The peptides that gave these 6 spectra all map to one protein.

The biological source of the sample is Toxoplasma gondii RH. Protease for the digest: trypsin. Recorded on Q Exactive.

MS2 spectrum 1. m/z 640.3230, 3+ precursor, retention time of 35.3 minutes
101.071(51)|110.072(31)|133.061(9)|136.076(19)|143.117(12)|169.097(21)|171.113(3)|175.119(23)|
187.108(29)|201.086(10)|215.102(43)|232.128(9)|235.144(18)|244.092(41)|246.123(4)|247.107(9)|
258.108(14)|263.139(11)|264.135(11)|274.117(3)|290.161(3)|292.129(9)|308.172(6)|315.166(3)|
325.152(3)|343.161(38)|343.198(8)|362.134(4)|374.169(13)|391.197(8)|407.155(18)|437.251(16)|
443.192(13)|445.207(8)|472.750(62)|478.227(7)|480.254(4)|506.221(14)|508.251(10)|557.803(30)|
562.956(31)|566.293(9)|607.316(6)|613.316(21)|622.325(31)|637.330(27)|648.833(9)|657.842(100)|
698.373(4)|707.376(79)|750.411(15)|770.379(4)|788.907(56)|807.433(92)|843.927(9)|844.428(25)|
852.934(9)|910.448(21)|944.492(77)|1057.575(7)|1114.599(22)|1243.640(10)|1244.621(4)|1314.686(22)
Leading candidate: VDQYVAEGIHGLAEYVR, probability 90%
Identified fragments:
- 101.071: Q immonium
- 110.072: H immonium
- 136.076: Y immonium
- 143.117: int VA-CO
- 171.113: int VA
- 175.119: y1
- 187.108: a2
- 201.086: int AE
- 215.102: b2
- 235.144: int YV-CO
- 244.092: int DQ
- 258.108: int AEG
- 263.139: int YV
- 264.135: int QY-CO
- 292.129: int QY
- 308.172: int GIH
- 315.166: a3
- 325.152: b3-H2O
- 343.161: b3
- 391.197: int QYV
- 407.155: int DQY
- 437.251: y3
- 472.750: y8(2+)
- 478.227: a4
- 506.221: b4
- 557.803: y10(2+)
- 566.293: y4
- 613.316: y11-H2O(2+)
- 622.325: y11(2+)
- 637.330: y5
- 648.833: y12-H2O(2+)
- 657.842: y12(2+)
- 698.373: y13-H2O(2+)
- 707.376: y13(2+)
- 750.411: y6
- 788.907: y14(2+)
- 807.433: y7
- 843.927: y15-H2O(2+)
- 844.428: y15-NH3(2+)
- 852.934: y15(2+)
- 910.448: y16(2+)
- 944.492: y8
- 1057.575: y9
- 1114.599: y10
- 1243.640: y11
- 1314.686: y12

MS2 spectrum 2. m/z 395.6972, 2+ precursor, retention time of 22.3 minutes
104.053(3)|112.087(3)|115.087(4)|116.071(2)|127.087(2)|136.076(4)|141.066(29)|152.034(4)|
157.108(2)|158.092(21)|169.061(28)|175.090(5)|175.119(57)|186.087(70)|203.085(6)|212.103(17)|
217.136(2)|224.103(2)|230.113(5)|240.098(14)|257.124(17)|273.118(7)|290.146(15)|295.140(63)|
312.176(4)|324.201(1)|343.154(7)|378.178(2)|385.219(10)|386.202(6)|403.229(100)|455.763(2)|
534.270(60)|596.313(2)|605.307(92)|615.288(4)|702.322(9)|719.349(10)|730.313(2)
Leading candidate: ANAMLDR, probability 99%
Identified fragments:
- 104.053: M immonium
- 112.087: R-NH3 immonium
- 157.108: y1-H2O
- 158.092: a2
- 169.061: b2-NH3
- 175.090: int AM-CO
- 175.119: y1
- 186.087: b2
- 203.085: int AM
- 240.098: b3-NH3
- 257.124: b3
- 273.118: y2-NH3
- 290.146: y2
- 385.219: y3-H2O
- 386.202: y3-NH3
- 403.229: y3
- 534.270: y4
- 605.307: y5
- 702.322: y6-NH3
- 719.349: y6

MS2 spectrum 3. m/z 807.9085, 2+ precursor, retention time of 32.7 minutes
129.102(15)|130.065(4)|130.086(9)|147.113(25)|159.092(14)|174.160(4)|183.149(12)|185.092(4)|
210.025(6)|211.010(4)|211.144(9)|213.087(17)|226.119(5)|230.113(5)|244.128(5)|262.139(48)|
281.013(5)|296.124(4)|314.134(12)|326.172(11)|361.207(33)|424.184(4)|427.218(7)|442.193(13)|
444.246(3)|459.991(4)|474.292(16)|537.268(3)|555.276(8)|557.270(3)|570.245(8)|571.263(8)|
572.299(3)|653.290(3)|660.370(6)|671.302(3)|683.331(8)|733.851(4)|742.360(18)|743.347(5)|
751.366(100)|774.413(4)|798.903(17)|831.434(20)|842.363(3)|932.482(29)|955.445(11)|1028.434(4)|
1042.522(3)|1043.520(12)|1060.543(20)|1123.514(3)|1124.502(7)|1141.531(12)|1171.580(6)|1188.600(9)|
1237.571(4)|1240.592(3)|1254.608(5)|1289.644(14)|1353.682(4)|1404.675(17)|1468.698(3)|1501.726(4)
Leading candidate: IPDTQQTGNWLVDK, probability 99%
Identified fragments:
- 129.102: y1-H2O
- 130.086: y1-NH3
- 147.113: y1
- 159.092: W immonium
- 183.149: a2
- 185.092: int PD-CO
- 211.144: b2
- 213.087: int PD
- 230.113: int TQ
- 244.128: y2-H2O
- 262.139: y2
- 296.124: int PDT-H2O
- 314.134: int PDT
- 326.172: b3
- 361.207: y3
- 427.218: b4
- 442.193: int PDTQ
- 474.292: y4
- 537.268: b5-H2O
- 555.276: b5
- 660.370: y5
- 671.302: int PDTQQT
- 683.331: b6
- 742.360: y13-H2O(2+)
- 751.366: y13(2+)
- 774.413: y6
- 798.903: precursor-H2O(2+)
- 831.434: y7
- 932.482: y8
- 955.445: b9
- 1042.522: y9-H2O
- 1043.520: y9-NH3
- 1060.543: y9
- 1123.514: b10-H2O
- 1124.502: b10-NH3
- 1141.531: b10
- 1171.580: y10-NH3
- 1188.600: y10
- 1254.608: b11
- 1289.644: y11
- 1353.682: b12
- 1404.675: y12
- 1468.698: b13
- 1501.726: y13

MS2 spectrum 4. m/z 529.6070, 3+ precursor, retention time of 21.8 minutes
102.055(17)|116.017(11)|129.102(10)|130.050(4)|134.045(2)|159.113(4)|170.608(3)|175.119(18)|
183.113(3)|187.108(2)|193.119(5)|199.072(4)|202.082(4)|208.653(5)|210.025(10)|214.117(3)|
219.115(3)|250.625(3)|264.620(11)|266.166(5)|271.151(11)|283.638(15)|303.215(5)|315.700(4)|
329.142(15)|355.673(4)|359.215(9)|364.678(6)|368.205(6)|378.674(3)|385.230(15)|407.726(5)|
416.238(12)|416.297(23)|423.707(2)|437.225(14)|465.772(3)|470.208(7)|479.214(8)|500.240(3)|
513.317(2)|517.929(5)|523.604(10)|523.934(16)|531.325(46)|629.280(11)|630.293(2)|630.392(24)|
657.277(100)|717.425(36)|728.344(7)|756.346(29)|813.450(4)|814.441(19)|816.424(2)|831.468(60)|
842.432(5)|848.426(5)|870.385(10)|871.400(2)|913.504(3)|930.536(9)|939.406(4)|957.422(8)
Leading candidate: RGGPC[Carbamidomethyl]EVNSVDLKR, probability 99%
Identified fragments:
- 102.055: E immonium
- 159.113: int SV-CO
- 175.119: y1
- 187.108: int SV
- 202.082: int NS
- 208.653: y3(2+)
- 214.117: int VN
- 264.620: b5(2+)
- 266.166: y4(2+)
- 271.151: b3
- 303.215: y2
- 315.700: y5(2+)
- 329.142: b6(2+)
- 359.215: y6(2+)
- 368.205: b4
- 378.674: b7(2+)
- 407.726: y7-NH3(2+)
- 416.238: y7(2+)
- 416.297: y3
- 465.772: y8(2+)
- 470.208: b9-H2O(2+)
- 479.214: b9(2+)
- 513.317: y4-H2O
- 523.604: precursor-H2O(3+)
- 523.934: precursor-NH3(3+)
- 531.325: y4
- 629.280: a6
- 630.392: y5
- 657.277: b6
- 717.425: y6
- 756.346: b7
- 813.450: y7-H2O
- 814.441: y7-NH3
- 831.468: y7
- 870.385: b8
- 913.504: y8-NH3
- 930.536: y8
- 939.406: b9-H2O
- 957.422: b9

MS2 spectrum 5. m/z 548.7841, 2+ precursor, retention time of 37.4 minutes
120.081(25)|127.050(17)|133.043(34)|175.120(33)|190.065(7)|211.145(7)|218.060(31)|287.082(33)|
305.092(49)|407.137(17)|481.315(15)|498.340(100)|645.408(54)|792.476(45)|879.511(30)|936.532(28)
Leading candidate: C[Carbamidomethyl]GSFFPLIR, probability 99%
Identified fragments:
- 120.081: F immonium
- 133.043: a1
- 175.120: y1
- 190.065: a2
- 211.145: int PL
- 218.060: b2
- 287.082: b3-H2O
- 305.092: b3
- 481.315: y4-NH3
- 498.340: y4
- 645.408: y5
- 792.476: y6
- 879.511: y7
- 936.532: y8

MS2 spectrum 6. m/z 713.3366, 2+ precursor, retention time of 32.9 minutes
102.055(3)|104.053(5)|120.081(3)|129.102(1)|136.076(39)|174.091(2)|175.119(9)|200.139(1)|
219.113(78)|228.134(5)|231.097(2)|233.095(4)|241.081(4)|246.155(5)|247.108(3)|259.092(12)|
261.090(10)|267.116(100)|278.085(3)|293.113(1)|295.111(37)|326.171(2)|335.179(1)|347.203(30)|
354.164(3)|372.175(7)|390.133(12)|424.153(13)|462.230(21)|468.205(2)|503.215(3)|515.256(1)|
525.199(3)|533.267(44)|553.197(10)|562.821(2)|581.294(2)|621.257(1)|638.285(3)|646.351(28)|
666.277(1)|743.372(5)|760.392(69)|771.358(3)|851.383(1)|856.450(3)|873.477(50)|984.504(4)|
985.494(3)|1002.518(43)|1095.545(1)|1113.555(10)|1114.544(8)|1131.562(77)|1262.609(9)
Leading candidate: YMEELNLADTAR, probability 99%
Identified fragments:
- 102.055: E immonium
- 104.053: M immonium
- 136.076: Y immonium
- 175.119: y1
- 200.139: int LN-CO
- 228.134: int LN
- 231.097: int EE-CO
- 233.095: int ME-CO
- 241.081: int EE-H2O
- 246.155: y2
- 259.092: int EE
- 261.090: int ME
- 267.116: a2
- 295.111: b2
- 347.203: y3
- 354.164: int EEL-H2O
- 372.175: int EEL
- 390.133: int MEE
- 424.153: b3
- 462.230: y4
- 503.215: int MEEL
- 515.256: y5-H2O
- 525.199: a4
- 533.267: y5
- 553.197: b4
- 638.285: a5
- 646.351: y6
- 666.277: b5
- 743.372: y7-NH3
- 760.392: y7
- 856.450: y8-NH3
- 873.477: y8
- 984.504: y9-H2O
- 985.494: y9-NH3
- 1002.518: y9
- 1113.555: y10-H2O
- 1114.544: y10-NH3
- 1131.562: y10
- 1262.609: y11

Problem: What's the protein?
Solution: Uncharacterized protein (BN1205_062040, V4YRN2).

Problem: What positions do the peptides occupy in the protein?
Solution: YMEELNLADTAR (242-253), CGSFFPLIR (289-297), RGGPCEVNSVDLKR (302-315), VDQYVAEGIHGLAEYVR (442-458), IPDTQQTGNWLVDK (525-538), ANAMLDR (539-545).

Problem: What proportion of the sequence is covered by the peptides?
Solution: 73 of 720 amino acid residues (10%).